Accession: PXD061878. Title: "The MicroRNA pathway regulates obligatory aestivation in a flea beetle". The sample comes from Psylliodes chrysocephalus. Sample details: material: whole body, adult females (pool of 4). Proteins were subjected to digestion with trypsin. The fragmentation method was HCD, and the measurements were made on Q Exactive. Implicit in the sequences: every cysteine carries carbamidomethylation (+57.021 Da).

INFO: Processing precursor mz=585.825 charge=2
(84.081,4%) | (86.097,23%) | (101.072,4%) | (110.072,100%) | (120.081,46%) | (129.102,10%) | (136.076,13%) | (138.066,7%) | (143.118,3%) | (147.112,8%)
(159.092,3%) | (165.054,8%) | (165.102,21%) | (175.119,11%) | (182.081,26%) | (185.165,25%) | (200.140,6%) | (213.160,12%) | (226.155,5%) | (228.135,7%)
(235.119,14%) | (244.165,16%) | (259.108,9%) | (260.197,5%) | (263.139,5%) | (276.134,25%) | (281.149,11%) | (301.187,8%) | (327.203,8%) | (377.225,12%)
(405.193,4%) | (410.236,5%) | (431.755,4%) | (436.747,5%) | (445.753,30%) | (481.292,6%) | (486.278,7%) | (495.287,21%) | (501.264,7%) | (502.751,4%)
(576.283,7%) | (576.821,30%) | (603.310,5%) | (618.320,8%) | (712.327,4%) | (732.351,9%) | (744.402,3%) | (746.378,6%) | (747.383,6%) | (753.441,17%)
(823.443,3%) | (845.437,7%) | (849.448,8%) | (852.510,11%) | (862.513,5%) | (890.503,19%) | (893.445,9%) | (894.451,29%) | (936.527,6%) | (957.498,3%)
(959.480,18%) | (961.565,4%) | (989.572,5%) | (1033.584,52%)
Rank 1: HPIRPFAAVY (99%)
Modified residues: none | Theoretical neutral mass: 1169.6346 Da | Explained intensity: 52% | Cleavages seen: 7 of 9 | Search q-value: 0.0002 | Source protein: Myofilin (PSYICH_LOCUS15409, A0A9P0D7X3) | Position in protein: 304-313 | Protein's organism: Psylliodes chrysocephalus | Observed mass: 1169.635 Da | Stretches of unproven order: R4-P5, F6-A7
Fragment assignments: 86.097 (Imm-L/I), 110.072 (Imm-H), 120.081 (Imm-F), 136.076 (Imm-Y), 182.081 (y1), 235.119 (b2), 263.139 (y2-H2O), 281.149 (y2), 301.187 (b5++), 410.236 (b7++), 436.747 (b8-H2O++), 445.753 (b8++), 486.278 (b9-H2O++), 495.287 (b9++), 576.821 (precursor-H2O++), 823.443 (y7), 890.503 (b8), 936.527 (y8), 989.572 (b9), 1033.584 (y9)